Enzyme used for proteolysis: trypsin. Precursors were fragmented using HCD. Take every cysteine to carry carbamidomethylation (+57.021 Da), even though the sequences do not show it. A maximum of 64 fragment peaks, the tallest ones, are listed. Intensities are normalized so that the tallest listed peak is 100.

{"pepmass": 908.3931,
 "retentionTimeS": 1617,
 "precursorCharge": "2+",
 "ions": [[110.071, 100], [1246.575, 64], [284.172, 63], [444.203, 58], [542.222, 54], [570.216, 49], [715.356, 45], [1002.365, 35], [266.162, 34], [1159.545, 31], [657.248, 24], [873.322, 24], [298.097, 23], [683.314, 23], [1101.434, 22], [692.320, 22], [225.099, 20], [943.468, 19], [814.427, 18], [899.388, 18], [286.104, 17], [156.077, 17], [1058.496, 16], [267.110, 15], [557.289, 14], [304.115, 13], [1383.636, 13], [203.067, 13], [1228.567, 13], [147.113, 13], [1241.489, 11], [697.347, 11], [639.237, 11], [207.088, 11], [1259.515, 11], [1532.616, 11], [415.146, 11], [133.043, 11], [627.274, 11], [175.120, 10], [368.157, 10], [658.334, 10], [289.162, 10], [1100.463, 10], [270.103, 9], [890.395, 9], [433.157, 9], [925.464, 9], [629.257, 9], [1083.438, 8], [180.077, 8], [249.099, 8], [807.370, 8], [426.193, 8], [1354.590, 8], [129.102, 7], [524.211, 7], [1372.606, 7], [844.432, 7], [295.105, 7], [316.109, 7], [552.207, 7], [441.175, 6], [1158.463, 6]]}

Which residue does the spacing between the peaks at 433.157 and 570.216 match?
Gap 137.059: histidine (H), residue mass 137.059.

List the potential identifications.
- SDTEHSTN(deam)EVGTLCHK (99%)

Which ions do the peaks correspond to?
110.071 = immonium H, 129.102 = y1-H2O+, 133.043 = immonium C(cam), 147.113 = y1+, 203.067 = b2+, 207.088 = int(HS-H2O), 225.099 = int(HS), 249.099 = int(EH-H2O), 266.162 = y2-H2O+, 267.110 = int(EH), 270.103 = int(CH-CO), 284.172 = y2+, 286.104 = b3-H2O+, 298.097 = int(CH), 304.115 = b3+, 368.157 = int(TEH), 415.146 = b4-H2O+, 426.193 = y3-H2O+, 433.157 = b4+, 441.175 = int(HSTN(deam)), 444.203 = y3+, 542.222 = b10-H2O++, 552.207 = b5-H2O+, 557.289 = y4+, 570.216 = b5+, 629.257 = a6+, 639.237 = b6-H2O+, 657.248 = b6+, 658.334 = y5+, 683.314 = y12-H2O++, 692.320 = y12++, 697.347 = y6-H2O+, 715.356 = y6+, 807.370 = y14++, 814.427 = y7+, 873.322 = b8+, 899.388 = precursor-H2O++, 925.464 = y8-H2O+, 943.468 = y8+, 1002.365 = b9+, 1058.496 = y9+, 1101.434 = b10+, 1158.463 = b11+, 1159.545 = y10+, 1228.567 = y11-H2O+, 1241.489 = b12-H2O+, 1246.575 = y11+, 1259.515 = b12+, 1354.590 = b13-H2O+, 1383.636 = y12+, 1532.616 = b14+

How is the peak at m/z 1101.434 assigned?
The identity of the m/z 1101.434 peak is b10+: the first 10 residues (SDTEHSTNEV), charge 1+.

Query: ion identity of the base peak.
The peak at m/z 110.071 belongs to immonium H, i.e. the immonium ion of histidine.